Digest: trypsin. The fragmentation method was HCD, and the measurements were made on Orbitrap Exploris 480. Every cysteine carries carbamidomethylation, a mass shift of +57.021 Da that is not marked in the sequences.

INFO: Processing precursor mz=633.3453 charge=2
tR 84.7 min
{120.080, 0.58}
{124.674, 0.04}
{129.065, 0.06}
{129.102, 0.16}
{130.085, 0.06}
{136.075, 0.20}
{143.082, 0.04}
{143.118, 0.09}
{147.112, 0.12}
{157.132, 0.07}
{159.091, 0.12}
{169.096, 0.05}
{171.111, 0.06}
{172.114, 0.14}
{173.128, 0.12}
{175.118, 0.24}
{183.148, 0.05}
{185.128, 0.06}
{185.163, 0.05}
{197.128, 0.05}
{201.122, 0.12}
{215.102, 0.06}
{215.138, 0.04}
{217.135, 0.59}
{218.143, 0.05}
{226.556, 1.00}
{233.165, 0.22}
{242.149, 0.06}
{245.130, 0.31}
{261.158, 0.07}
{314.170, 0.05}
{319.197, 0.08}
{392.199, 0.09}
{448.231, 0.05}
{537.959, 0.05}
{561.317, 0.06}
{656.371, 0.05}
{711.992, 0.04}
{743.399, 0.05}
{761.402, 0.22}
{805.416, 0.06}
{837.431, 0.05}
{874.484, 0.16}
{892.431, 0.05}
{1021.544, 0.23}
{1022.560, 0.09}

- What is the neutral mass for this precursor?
  Taking the proton mass 1.00728 off the m/z and then multiplying by 2 gives 1264.676 Da.

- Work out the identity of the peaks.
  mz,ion
147.112,y1+ +K
319.197,y3+ +TA
448.231,y4+ +E
561.317,y5+ +L
761.402,y7+ +EA
874.484,y8+ +I
1021.544,y9+ +F
245.130,b2+ +ML
392.199,b3+ +F
129.102,y1-H2O+
130.085,y1-NH3+
201.122,y2-NH3+
743.399,y7-H2O+
217.135,a2+
157.132,int(AL-CO)
185.128,int(AL)
233.165,int(LF-CO)
261.158,int(LF)
314.170,int(IEA)
120.080,imm F

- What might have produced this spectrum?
  MLFIEALETAK - 0.99